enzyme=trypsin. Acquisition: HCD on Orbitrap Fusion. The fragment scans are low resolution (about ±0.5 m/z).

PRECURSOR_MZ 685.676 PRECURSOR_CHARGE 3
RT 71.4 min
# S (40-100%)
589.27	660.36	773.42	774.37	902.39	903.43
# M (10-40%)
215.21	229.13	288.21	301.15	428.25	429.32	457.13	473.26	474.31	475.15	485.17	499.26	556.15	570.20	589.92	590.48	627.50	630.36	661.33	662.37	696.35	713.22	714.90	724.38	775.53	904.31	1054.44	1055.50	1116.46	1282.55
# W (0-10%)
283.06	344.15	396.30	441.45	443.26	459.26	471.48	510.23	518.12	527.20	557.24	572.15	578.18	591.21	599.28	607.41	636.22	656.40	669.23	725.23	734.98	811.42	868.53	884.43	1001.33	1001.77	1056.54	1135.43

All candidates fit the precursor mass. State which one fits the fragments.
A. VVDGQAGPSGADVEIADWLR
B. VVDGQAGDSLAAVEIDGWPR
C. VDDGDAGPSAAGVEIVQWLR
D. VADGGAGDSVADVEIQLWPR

Answer: A
Matched b and y ions stand at 17 for A, 6 for B, 5 for C and 2 for D.

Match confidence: near certain, 99%
Labelled peaks: {"660.36": "y5", "902.39": "y7", "773.42": "y6", "589.27": "y4", "774.37": "y6 isotope", "903.43": "y7 isotope", "1054.44": "b12", "661.33": "y5 isotope", "474.31": "y3", "1055.50": "b12 isotope", "570.20": "b6", "714.90": "y13 2+", "1282.55": "b14", "1116.46": "y9", "499.26": "b5", "288.21": "y2", "696.35": "a8", "457.13": "y3-NH3", "724.38": "b8", "1001.33": "y8", "868.53": "b10", "884.43": "b18 2+ or y7-H2O", "811.42": "b9", "599.28": "a7", "1135.43": "b13-H2O"}